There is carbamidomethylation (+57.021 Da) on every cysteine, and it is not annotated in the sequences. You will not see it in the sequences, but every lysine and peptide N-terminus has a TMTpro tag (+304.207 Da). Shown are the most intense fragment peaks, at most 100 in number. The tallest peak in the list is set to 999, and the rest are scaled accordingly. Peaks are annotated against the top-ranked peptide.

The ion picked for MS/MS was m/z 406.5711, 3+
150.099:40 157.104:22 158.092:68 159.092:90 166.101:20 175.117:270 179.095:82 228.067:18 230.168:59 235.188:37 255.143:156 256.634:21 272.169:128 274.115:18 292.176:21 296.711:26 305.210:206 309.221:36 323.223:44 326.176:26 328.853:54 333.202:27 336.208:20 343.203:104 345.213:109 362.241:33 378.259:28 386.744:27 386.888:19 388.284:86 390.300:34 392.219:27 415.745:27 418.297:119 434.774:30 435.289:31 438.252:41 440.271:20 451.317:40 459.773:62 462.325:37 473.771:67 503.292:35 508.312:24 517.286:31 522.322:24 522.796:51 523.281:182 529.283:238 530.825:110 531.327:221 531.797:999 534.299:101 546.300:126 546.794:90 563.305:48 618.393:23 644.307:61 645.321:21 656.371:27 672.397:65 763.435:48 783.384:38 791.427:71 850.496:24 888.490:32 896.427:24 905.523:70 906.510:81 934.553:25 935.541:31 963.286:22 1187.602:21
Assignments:
175.117: y1 +R
272.169: y2 +P
343.203: y3 +A
529.283: y4 +W
644.307: y5 +D
418.297: b1 +L
345.213: b3^2 +RD
438.252: b4^2 +W
473.771: b5^2 +A
158.092: y1-NH3
255.143: y2-NH3
326.176: y3-NH3
256.634: y4-NH3^2
783.384: y6-NH3
672.397: b3-NH3
336.208: b3-H2O^2
390.300: a1
159.092: imm W
305.210: cleaved tag
Interpretation: LRDWAPR, probability 99%
Modified residues: only the fixed ones
Share of listed intensity explained: 34%
Bonds covered: 6 of 6
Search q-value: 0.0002
Protein: Guanidinoacetate N-methyltransferase (GAMT, Q14353)
Taxon: Homo sapiens
Order not fixed by the main ion series: none

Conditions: Species in the dataset: Homo sapiens and Bos taurus. Sample details: strain: Expi293; material: cell line tryptic peptides; treatment: Tris quench. Protein digestion was performed with trypsin. Which instrument and fragmentation? Orbitrap Ascend and HCD.